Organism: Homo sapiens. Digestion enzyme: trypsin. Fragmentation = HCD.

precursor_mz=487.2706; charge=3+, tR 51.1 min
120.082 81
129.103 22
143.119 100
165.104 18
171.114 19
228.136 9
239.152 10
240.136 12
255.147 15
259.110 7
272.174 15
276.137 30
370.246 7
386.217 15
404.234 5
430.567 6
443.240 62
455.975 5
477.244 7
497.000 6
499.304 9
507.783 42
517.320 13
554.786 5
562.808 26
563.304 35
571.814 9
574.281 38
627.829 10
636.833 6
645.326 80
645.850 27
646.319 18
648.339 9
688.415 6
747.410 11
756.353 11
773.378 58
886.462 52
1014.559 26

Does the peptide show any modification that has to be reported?
None.

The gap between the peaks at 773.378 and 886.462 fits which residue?
The separation is 113.084, consistent with leucine or isoleucine (L/I) at residue mass 113.084.

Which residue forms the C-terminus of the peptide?
Arginine (R).

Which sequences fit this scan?
GLFQKLQAMGNPR, probability 99%

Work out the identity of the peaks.
a2 (143.119) | imm F (120.082) | y4 (443.240) | y7 (773.378) | y8 (886.462) | y9^2+ (507.783) | y5 (574.281) | y10-NH3^2+ (563.304) | internal FQ (276.137) | y9 (1014.559) | b2 (171.114) | y2 (272.174) | y3 (386.217) | y2-NH3 (255.147) | internal LFQK (517.320) | y7-NH3 (756.353) | y10^2+ (571.814) | internal QKL (370.246) | y11-NH3^2+ (636.833) | y11^3+ (430.567) | internal FQK (404.234)